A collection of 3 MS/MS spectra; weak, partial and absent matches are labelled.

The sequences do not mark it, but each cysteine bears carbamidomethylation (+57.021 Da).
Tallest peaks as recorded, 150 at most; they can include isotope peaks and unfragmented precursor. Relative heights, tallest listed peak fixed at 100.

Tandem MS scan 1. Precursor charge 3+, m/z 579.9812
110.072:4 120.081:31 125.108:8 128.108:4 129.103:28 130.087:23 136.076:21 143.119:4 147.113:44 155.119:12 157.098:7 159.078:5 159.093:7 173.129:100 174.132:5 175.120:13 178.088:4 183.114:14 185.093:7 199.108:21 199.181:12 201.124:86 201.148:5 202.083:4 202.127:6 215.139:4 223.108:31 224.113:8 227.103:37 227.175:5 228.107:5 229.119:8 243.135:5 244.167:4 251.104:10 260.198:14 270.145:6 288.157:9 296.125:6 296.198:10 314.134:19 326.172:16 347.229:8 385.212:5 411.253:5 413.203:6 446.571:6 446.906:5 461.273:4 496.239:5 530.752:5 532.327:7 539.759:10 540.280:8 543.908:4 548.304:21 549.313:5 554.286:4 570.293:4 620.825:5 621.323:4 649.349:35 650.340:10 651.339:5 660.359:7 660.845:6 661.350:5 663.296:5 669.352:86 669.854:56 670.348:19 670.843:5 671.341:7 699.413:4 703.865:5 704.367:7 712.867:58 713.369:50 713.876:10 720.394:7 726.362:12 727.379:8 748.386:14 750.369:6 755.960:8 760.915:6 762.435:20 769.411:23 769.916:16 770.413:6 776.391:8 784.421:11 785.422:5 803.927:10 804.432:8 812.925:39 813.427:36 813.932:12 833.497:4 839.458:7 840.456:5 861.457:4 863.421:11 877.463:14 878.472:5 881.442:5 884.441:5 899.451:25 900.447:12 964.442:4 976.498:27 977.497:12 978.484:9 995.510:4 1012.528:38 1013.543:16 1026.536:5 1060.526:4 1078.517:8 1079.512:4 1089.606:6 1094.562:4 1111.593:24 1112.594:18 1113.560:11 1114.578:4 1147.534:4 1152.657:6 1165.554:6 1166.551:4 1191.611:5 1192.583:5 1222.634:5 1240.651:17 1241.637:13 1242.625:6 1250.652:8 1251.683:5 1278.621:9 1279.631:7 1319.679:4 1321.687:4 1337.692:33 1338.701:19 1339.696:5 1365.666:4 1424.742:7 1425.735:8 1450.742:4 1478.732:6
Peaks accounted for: y1 = 147.113; y2 = 260.198; y3 = 347.229; y4 = 461.273; y5 = 548.304; y6 = 649.349; y7 = 762.435; y8 = 877.463; y10 = 1089.606; y11 = 1240.651; y11++ = 620.825; y12 = 1337.692; y12++ = 669.352; y13 = 1424.742; y13++ = 712.867; y14++ = 769.411; y15++ = 812.925; b2 = 201.124; b7 = 748.386; b9 = 976.498; b14 = 1478.732; y1-H2O = 129.103; y1-NH3 = 130.087; y11-H2O = 1222.634; y12-H2O = 1319.679; y12-NH3++ = 660.845; y13-H2O++ = 703.865; y15-H2O++ = 803.927; b2-H2O = 183.114; b3-H2O = 296.198; a2 = 173.129; a7 = 720.394; a14 = 1450.742; int(SP-CO) = 157.098; int(SP) = 185.093; int(SN) = 202.083; int(LT) = 215.139; int(LD) = 229.119; int(SLS-H2O) = 270.145; int(SLS) = 288.157; a2 iso1 = 174.132; b2 iso1 = 202.127; y11++ iso1 = 621.323; y12-NH3++ iso1 = 661.350; y12++ iso1 = 669.854; y13-H2O++ iso1 = 704.367; y13++ iso1 = 713.369; y13++ iso2 = 713.876; y14++ iso1 = 769.916; y14++ iso2 = 770.413; y15-H2O++ iso1 = 804.432; y15++ iso1 = 813.427; y15++ iso2 = 813.932; y8 iso1 = 878.472; b9 iso1 = 977.497; y12 iso1 = 1338.701; y12 iso2 = 1339.696; y13 iso1 = 1425.735
Interpretation: LSLSPEVLDLTSNSLK plus a sodium ion in place of a proton (+21.982 Da), site not determined
Assignment confidence: 90%

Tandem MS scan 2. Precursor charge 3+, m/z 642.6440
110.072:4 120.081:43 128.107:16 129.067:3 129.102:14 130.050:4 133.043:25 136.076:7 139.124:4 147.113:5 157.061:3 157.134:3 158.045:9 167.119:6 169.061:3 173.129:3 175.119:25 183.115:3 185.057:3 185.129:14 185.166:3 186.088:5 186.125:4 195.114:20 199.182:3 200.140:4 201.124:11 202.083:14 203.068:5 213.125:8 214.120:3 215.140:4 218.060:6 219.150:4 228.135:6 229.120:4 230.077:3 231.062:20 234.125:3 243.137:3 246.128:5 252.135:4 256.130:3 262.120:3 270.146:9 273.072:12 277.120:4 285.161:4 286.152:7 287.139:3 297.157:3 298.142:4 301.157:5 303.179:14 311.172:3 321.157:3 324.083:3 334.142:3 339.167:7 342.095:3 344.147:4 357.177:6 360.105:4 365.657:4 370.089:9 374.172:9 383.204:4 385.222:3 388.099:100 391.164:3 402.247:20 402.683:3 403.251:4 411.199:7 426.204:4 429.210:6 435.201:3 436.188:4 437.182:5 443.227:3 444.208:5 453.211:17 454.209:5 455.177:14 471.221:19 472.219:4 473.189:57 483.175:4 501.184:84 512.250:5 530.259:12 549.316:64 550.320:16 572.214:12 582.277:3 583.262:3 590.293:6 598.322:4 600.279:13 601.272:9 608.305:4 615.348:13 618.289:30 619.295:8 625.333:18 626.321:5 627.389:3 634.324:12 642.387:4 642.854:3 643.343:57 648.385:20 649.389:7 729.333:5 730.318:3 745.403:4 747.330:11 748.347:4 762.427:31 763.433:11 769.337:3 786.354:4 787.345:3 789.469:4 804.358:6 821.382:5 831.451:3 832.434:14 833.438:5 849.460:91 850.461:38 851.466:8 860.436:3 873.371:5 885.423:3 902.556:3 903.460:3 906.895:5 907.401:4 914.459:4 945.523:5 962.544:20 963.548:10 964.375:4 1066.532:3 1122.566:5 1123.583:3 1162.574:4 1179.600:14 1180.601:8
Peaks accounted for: y1 = 175.119; y2 = 303.179; y3 = 402.247; y4 = 549.316; y5 = 648.385; y6 = 762.427; y7 = 849.460; y8 = 962.544; y9 = 1122.566; y10 = 1179.600; b2 = 213.125; b3 = 270.146; b4 = 357.177; b5 = 471.221; b6 = 618.289; b7 = 747.330; b8 = 804.358; y2-NH3 = 286.152; y3-NH3 = 385.222; y6-NH3 = 745.403; y7-H2O = 831.451; y7-NH3 = 832.434; y8-NH3 = 945.523; y10-NH3 = 1162.574; b2-H2O = 195.114; b3-H2O = 252.135; b4-H2O = 339.167; b5-H2O = 453.211; b6-H2O = 600.279; a1 = 128.107; a2 = 185.129; a5 = 443.227; a6 = 590.293; int(IS-CO) = 173.129; int(IS-H2O) = 183.115; int(NV-CO) = 186.125; int(VQ-CO) = 200.140; int(IS) = 201.124; int(SN) = 202.083; int(NV) = 214.120; int(GC) = 218.060; int(VQ) = 228.135; int(NF-CO) = 234.125; int(NF) = 262.120; int(FE) = 277.120; int(FEG) = 334.142; int(NFE) = 391.164; immonium F = 120.081; immonium C(cam) = 133.043; y3 iso1 = 403.251; y4 iso1 = 550.320; b6 iso1 = 619.295; y5 iso1 = 649.389; y6 iso1 = 763.433; y7-NH3 iso1 = 833.438; y7 iso1 = 850.461; y7 iso2 = 851.466; y8 iso1 = 963.548; y10 iso1 = 1180.601
Interpretation: (ac)-LGGSNFEGCISNVFVQR
Assignment confidence: 85%

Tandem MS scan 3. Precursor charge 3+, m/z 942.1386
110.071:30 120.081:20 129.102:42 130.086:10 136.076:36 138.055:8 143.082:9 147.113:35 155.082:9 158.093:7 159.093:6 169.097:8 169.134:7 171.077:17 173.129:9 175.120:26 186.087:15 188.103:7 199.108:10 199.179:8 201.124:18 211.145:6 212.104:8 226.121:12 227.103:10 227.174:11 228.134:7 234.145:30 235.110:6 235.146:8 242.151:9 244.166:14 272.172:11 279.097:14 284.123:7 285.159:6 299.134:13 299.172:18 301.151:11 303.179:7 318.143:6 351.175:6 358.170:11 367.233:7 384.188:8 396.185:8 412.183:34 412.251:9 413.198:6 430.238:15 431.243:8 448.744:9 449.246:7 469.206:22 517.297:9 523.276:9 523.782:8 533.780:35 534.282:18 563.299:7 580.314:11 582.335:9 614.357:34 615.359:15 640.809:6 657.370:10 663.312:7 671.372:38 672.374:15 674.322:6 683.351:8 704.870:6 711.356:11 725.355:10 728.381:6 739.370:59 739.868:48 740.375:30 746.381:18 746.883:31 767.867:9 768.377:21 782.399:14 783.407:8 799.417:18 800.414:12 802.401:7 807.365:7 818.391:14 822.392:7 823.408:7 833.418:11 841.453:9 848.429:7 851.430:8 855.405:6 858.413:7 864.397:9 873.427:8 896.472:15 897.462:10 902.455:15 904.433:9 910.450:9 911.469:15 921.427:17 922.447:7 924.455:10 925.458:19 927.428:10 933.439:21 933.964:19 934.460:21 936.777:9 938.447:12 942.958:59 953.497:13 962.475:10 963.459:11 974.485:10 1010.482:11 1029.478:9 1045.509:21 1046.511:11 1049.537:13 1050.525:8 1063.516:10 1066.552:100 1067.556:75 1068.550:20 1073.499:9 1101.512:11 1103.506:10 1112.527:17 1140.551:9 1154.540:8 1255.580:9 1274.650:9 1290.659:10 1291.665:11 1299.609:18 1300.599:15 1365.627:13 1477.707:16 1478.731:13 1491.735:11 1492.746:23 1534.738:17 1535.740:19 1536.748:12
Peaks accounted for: y1 = 147.113; y2 = 234.145; y5 = 517.297; y6 = 614.357; y7 = 671.372; y9 = 896.472; y9++ = 448.744; y10 = 953.497; y11 = 1066.552; y11++ = 533.780; y15 = 1477.707; y15++ = 739.370; y16 = 1534.738; y16++ = 767.867; b2 = 186.087; b3 = 299.172; b4 = 412.251; b7 = 728.381; b8 = 799.417; b9 = 962.475; b10 = 1063.516; b12 = 1290.659; y1-H2O = 129.102; y1-NH3 = 130.086; y11-NH3 = 1049.537; y14-NH3++ = 674.322; y17-NH3++ = 823.408; b6-NH3 = 580.314; b7-NH3 = 711.356; b8-NH3 = 782.399; b10-H2O = 1045.509; a2 = 158.093; int(GP(ox)P(ox)) = 284.123; int(QGP(ox)) = 299.134; int(QP(ox)GP) = 396.185; int(QGP(ox)P(ox)) = 412.183; int(P(ox)GQP(ox)G) = 469.206; immonium Y = 136.076; y9++ iso1 = 449.246; y11++ iso1 = 534.282; y6 iso1 = 615.359; y7 iso1 = 672.374; y15++ iso1 = 739.868; y15++ iso2 = 740.375; b8-NH3 iso1 = 783.407; b8 iso1 = 800.414; b10-H2O iso1 = 1046.511; y11 iso1 = 1067.556; y11 iso2 = 1068.550; b12 iso1 = 1291.665; y16 iso1 = 1535.740; y16 iso2 = 1536.748
Interpretation: QGLLQGMAYTVQGP(ox)P(ox)GQP(ox)GPQGPP(ox)GISK
Assignment confidence: 70%

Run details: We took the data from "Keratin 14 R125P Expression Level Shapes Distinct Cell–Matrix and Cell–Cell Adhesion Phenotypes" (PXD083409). Species of origin: Homo sapiens. The study asks how the expression level of the dominant keratin 14 R125P mutation, which causes epidermolysis bullosa simplex, reshapes the adhesome and matrisome. Integrin adhesion complexes were isolated from isogenic human keratinocyte lines expressing defined ratios of wild-type and mutant K14 and quantified by label-free spectral-count proteomics. Sample details: material: integrin adhesion complexes from keratinocytes; time: 72 h culture; extract: DTBP-crosslinked integrin adhesion complex isolation, in-gel trypsin digestion. Protease: trypsin. Acquired on Q Exactive HF.